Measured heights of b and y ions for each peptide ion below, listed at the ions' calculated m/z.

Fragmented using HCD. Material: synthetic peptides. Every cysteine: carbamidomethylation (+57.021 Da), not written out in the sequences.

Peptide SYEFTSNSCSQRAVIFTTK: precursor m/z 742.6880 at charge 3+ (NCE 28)
923.959/100 <y(16)^2+>
988.481/89 <y(17)^2+>
850.425/85 <y(15)^2+>
799.901/57 <y(14)^2+>
251.103/40 <b(2)>
380.145/23 <b(3)>
756.385/19 <y(13)^2+>
699.364/15 <y(12)^2+>
496.277/10 <y(4)>
349.208/8 <y(3)>
248.160/7 <y(2)>
147.113/5 <y(1)>
609.361/5 <y(5)>
655.848/5 <y(11)^2+>
575.833/3 <y(10)^2+>
527.214/2 <b(4)>
628.261/2 <b(5)>
1070.012/2 <y(18)^2+>

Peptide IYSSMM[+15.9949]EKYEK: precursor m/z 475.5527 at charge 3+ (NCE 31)
574.752/100 <y(9)^2+>
575.251/55 <b(9)^2+>
531.236/44 <y(8)^2+>
147.113/43 <y(1)>
843.392/40 <y(6)>
487.720/37 <y(7)^2+>
656.283/34 <y(10)^2+>
439.219/29 <y(3)>
696.356/29 <y(5)>
567.314/24 <y(4)>
974.432/21 <y(7)>
277.155/19 <b(2)>
1061.464/18 <y(8)>
276.155/13 <y(2)>
422.199/12 <y(6)^2+>
1148.496/12 <y(9)>
1149.495/6 <b(9)>

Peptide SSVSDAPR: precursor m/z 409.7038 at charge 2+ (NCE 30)
545.268/100 <y(5)>
343.209/49 <y(3)>
644.336/35 <y(6)>
458.236/20 <y(4)>
175.071/18 <b(2)>
175.119/16 <y(1)>
272.172/8 <y(2)>
731.368/5 <y(7)>
274.140/2 <b(3)>

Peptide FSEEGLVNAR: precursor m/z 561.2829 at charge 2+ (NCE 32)
629.373/100 <y(6)>
758.416/70 <y(7)>
887.458/63 <y(8)>
459.267/52 <y(4)>
974.490/48 <y(9)>
360.199/32 <y(3)>
235.108/28 <b(2)>
572.352/16 <y(5)>
175.119/8 <y(1)>
246.156/7 <y(2)>
364.150/5 <b(3)>
493.193/3 <b(4)>
550.214/1 <b(5)>